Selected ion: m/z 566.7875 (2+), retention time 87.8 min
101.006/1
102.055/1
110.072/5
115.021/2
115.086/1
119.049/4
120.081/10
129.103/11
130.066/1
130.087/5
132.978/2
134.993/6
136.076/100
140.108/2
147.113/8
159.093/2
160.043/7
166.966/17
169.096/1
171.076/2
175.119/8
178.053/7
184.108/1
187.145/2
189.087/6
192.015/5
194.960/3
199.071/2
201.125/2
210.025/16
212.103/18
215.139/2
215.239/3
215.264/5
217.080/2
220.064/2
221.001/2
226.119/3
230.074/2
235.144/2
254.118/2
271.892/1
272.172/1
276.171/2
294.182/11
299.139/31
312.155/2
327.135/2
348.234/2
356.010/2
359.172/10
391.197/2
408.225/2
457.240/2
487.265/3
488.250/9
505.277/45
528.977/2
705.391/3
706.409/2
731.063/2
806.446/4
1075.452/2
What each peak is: y1 (147.113) | y2 (294.182) | y3 (408.225) | y4 (505.277) | y6 (705.391) | y7 (806.446) | b2 (327.135) | y1-18 (129.103) | y1-17 (130.087) | y2-18 (276.171) | y3-17 (391.197) | y4-18 (487.265) | y4-17 (488.250) | a2 (299.139) | internal TS-18 (171.076) | internal PN-28 (184.108) | internal TS (189.087) | internal SL (201.125) | internal PN (212.103) | internal PNF (359.172) | immonium F (120.081) | immonium Y (136.076)
Proposed sequence: YYTSLPNFK
Chance of being right: 99%
PTMs: none
Calculated monoisotopic mass: 1131.5601 Da
Precursor mass error: +0.3 ppm
Explained intensity: 67%
Bond coverage: 6 of 8
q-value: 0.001
Neutral mass: 1131.560 Da
Stretches of unproven order: S4-L5

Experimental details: The sample originates from Ixodes scapularis. Conditions of this sample: material: salivary gland extracellular vesicles; time: partially fed adult female, 24 hours ex vivo culture; medium: L15C300 vesicle-free medium; extract: sucrose gradient vesicle fraction. The digestion used trypsin. MS used: Q Exactive HF.